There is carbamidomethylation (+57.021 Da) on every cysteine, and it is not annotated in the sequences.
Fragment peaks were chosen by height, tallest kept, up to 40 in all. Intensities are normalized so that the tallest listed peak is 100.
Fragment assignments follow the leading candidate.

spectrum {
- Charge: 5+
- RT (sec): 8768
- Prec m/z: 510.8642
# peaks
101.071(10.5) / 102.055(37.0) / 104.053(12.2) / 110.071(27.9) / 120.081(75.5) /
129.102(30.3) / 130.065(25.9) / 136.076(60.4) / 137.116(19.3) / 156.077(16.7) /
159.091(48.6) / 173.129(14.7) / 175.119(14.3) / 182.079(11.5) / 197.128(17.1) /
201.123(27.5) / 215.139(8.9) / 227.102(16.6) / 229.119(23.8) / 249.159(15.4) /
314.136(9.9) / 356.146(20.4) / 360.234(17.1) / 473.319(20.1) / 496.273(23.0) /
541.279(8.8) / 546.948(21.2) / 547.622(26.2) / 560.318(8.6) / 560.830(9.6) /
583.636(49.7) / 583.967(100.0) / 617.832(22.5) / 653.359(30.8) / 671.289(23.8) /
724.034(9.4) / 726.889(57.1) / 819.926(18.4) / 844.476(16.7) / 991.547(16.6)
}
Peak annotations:
175.119: y1 +R
360.234: y3 +KG
473.319: y4 +L
844.476: y7 +SFH
991.547: y8 +F
496.273: y8^2+
560.318: y9^2+ +K
617.832: y10^2+ +D
653.359: y11^2+ +A
726.889: y12^2+ +F
819.926: y13^2+ +W
546.948: y13^3+
229.119: b2 +VE
671.289: b6
201.123: a2
227.102: PE internal
314.136: ESP internal
356.146: PEE internal
101.071: imm. Q
102.055: imm. E
110.071: imm. H
120.081: imm. F
159.091: imm. W
Sequences that fit:
#1 VESPEEIQWFADKFSFHLKGR: secure
Modified residues: none | Theoretical neutral mass: 2549.2703 Da | Mass error: +5.6 ppm | Explained intensity: 57% | Cleavages seen: 12 of 20 | Protein match: Citramalyl-CoA lyase, mitochondrial (CLYBL, Q8N0X4) | Protein positions: 138-158 | Species: Homo sapiens | Observed mass: 2549.285 Da | Order taken from the database: V1-E2, S3-E6, I7-Q8, S15-H17, K19-G20

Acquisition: Sample species: Homo sapiens. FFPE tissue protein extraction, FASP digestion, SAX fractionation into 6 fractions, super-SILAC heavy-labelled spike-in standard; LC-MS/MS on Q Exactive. Digestion enzyme: trypsin. Method used for fragmentation: HCD.